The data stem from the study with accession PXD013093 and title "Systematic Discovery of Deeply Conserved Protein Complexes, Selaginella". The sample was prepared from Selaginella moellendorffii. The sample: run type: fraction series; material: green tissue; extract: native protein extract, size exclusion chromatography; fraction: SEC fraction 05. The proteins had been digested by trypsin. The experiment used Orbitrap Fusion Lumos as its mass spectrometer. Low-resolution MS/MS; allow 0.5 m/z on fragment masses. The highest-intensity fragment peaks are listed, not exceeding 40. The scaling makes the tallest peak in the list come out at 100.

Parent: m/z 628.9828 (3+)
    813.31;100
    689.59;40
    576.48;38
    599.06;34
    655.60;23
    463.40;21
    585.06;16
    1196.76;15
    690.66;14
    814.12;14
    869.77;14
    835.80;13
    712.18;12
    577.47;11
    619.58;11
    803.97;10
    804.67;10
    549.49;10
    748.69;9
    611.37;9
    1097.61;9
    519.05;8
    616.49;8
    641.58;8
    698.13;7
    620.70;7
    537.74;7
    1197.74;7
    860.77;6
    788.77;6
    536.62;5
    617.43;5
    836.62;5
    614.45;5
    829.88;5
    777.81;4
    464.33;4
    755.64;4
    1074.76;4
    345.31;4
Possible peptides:
1) FLEDHPGGDEVILSATGK | 99%
Modified residues: none | Formula: C83H129N21O29 | Explained intensity: 71% | Bonds covered: 8 of 17 | Organism: Selaginella moellendorffii | Order not fixed by the main ion series: D4-E10, A15-K18
Peak identities:
| m/z | ion |
|---|---|
| 345.31 | y(7)++ |
| 463.40 | y(5) |
| 464.33 | y(5) 13C |
| 549.49 | b(10)++ |
| 576.48 | y(6) |
| 577.47 | y(6) 13C |
| 599.06 | b(11)++ |
| 655.60 | b(12)++ |
| 689.59 | y(7) |
| 690.66 | y(7) 13C |
| 712.18 | b(13)++ |
| 748.69 | y(15)++ |
| 755.64 | b(14)++ |
| 788.77 | y(8) |
| 803.97 | y(16)-H2O++ |
| 813.31 | y(16)++ |
| 869.77 | y(17)++ |
| 1097.61 | b(10) |
| 1196.76 | b(11) |
| 1197.74 | b(11) 13C |